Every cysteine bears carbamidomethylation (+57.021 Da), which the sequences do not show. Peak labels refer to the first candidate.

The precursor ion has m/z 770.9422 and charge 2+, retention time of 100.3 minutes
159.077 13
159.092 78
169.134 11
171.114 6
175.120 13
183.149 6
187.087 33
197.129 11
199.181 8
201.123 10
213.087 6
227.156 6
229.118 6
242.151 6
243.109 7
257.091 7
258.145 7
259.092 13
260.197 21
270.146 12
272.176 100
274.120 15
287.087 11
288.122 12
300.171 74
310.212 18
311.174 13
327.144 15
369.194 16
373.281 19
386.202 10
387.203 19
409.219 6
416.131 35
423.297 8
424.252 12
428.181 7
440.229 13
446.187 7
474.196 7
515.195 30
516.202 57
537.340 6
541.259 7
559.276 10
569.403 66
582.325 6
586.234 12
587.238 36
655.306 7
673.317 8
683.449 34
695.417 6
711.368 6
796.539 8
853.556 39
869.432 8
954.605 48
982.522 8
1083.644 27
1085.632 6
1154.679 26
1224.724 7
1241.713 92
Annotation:
mz,ion
260.20,y2 +LK
373.28,y3 +L
569.40,y5 +PV
683.45,y6 +N
853.56,y8 +GI
954.61,y9 +T
1083.64,y10 +E
1154.68,y11 +A
1241.71,y12 +S
300.17,b2 +IW
387.20,b3 +S
369.19,b3-H2O
440.23,b4-H2O
272.18,a2
159.08,int. SA
169.13,int. PV-CO
171.11,int. GI
197.13,int. PV
274.12,int. WS
288.12,int. SAE
310.21,int. PVL
311.17,int. NPV
386.20,int. TGIN
423.30,int. PVLL
474.20,int. WSAE
159.09,imm(W)
Sequence: IWSAETGINPVLLK (prob. 0.99)
Modified residues: none
Precursor mass error: +2.4 ppm
Cleavages seen: 9 of 13
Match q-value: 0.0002

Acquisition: Source organism: Bombyx mori. Developmental time course of the silkworm Bombyx mori covering egg, larval, pupal and adult stages, profiled by paired proteomics and 3' RNA-seq from the same whole-animal samples. Five pooled replicates per timepoint were measured by label-free single-shot proteomics to characterise stage-specific protein dynamics and compare them with transcripts and with Drosophila melanogaster. Recorded for this sample: material: whole animal; time: egg, freshly laid (white); stage: egg. Proteolysis: trypsin. The mass spectrometer used was Orbitrap Exploris 480, with HCD as the fragmentation method.